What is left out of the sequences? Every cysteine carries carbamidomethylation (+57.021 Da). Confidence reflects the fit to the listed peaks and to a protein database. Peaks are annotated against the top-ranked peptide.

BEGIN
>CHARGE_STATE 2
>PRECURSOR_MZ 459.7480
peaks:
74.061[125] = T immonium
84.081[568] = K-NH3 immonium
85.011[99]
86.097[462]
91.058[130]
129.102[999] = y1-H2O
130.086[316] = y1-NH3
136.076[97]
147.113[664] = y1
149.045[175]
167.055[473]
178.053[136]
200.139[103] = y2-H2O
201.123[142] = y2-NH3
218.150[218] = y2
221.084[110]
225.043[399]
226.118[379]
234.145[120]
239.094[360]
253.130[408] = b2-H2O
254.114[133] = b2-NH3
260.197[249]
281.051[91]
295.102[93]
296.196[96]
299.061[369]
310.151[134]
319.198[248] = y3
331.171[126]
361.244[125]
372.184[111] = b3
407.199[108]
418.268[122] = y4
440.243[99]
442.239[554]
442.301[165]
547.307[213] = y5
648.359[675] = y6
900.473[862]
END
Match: [Formyl]-NKTEVTAK - good, 90%
Molecular formula: C38H67N11O15
Calculated mass: 917.4818 Da
Intensity explained: 46%
Bond coverage: 6 of 7
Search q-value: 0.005
Source protein: Aminopeptidase N-like protein peptidase family M1 (Fjoh_3437, A5FEB2)
Observed mass: 917.481 Da
Stretches of unproven order: N1-K2

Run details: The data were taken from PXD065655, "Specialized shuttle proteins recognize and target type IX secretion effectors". Sample: Flavobacterium johnsoniae. Sample details: strain: CJ1827 (streptomycin-resistant derivative of ATCC 17061); material: cell lysate; medium: Casitone Yeast Extract (CYE); extract: anti-GFP co-immunoprecipitation after DSSO cross-linking. The enzyme used for digestion was trypsin. Measured on Q Exactive Plus. Fragment peaks have been charge-reduced to 1+ wherever their charge could be determined.